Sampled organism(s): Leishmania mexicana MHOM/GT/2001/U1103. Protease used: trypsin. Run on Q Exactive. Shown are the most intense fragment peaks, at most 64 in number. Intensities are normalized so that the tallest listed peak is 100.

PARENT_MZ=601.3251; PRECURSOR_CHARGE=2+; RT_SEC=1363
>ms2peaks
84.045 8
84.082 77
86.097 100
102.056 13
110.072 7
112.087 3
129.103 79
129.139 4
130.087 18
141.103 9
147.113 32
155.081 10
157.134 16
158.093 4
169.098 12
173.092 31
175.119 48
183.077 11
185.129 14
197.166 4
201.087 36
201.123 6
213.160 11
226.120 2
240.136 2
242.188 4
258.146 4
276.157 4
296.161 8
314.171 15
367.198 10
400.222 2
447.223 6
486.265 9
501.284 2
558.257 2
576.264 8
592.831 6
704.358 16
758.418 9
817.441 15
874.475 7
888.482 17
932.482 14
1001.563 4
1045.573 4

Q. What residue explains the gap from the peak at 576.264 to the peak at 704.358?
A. The distance between the peaks is 128.094, which fits the residue mass of lysine (K), 128.095.

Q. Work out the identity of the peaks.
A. 147.113 is y1, 447.223 is y4, 576.264 is y5, 704.358 is y6, 817.441 is y7, 888.482 is y8, 1001.563 is y9, 501.284 is y9^2+, 201.087 is b2, 314.171 is b3, 129.103 is y1-H2O, 130.087 is y1-NH3, 558.257 is y5-H2O, 400.222 is y7-H2O^2+, 183.077 is b2-H2O, 296.161 is b3-H2O, 367.198 is b4-H2O, 102.056 is a1, 173.092 is a2, 157.134 is int AL-CO, 185.129 is int AL, 240.136 is int KE-H2O, 242.188 is int LK, 258.146 is int KE, 84.045 is E-H2O immonium, 84.082 is K-NH3 immonium, 86.097 is L/I immonium

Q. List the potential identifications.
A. EALALKEEGNK (confidence 0.99)

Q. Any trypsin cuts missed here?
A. The sequence shows 1: after K6.

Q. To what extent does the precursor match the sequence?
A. A theoretical m/z of 601.3248 puts the error at +0.5 ppm.

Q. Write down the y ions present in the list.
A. y1, y4, y5, y6, y7, y8 and y9.